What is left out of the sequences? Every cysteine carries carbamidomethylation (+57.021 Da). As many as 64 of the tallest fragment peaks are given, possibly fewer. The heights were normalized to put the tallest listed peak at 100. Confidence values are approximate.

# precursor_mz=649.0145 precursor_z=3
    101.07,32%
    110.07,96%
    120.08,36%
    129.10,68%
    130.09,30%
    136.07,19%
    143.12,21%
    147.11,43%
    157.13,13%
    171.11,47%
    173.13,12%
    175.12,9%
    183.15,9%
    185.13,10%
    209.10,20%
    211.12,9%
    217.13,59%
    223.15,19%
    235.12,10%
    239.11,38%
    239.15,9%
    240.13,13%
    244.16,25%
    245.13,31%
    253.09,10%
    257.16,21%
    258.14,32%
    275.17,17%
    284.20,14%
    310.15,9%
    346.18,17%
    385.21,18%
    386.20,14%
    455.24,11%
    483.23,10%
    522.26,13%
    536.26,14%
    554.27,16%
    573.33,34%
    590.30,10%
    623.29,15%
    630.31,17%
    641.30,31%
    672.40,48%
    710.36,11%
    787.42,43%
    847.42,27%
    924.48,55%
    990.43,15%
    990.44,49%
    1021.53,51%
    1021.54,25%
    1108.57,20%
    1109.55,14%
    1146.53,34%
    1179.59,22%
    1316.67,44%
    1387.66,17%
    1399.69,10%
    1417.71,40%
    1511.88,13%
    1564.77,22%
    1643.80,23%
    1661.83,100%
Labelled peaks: 147.11 y1, 275.17 y2, 573.33 y5, 672.40 y6, 787.42 y7, 1108.57 y10, 1179.59 y11, 590.30 y11²⁺, 1316.67 y12, 1417.71 y13, 1564.77 y14, 1661.83 y15, 171.11 b2, 284.20 b3, 924.48 b9, 1021.54 b10, 129.10 y1-H2O, 130.09 y1-NH3, 257.16 y2-H2O, 258.14 y2-NH3, 386.20 y3-NH3, 385.21 y7-H2O²⁺, 1399.69 y13-H2O, 1643.80 y15-H2O, 143.12 a2, 209.10 internal HA, 211.12 internal TH-CO, 217.13 internal PF-CO, 235.12 internal PH, 239.11 internal TH, 245.13 internal PF, 253.09 internal HD, 310.15 internal THA, 346.18 internal PFT, 483.23 internal PFTH, 554.27 internal PFTHA, 641.30 internal PFTHAS, 101.07 Imm-Q, 110.07 Imm-H, 120.08 Imm-F
Possible sequences:
* LGLPFTHASPHDVGLQQK	99%
Modified residues: none | Elemental formula: C88H137N25O25 | Matched intensity: 74% | Cleavages seen: 14 of 17 | Measured neutral mass: 1944.022 Da | Order taken from the database: L1-G2, G14-Q16

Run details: The sample was digested using trypsin. Acquisition was done on Q Exactive. Charge deconvolution was applied to those fragments whose charge was readable.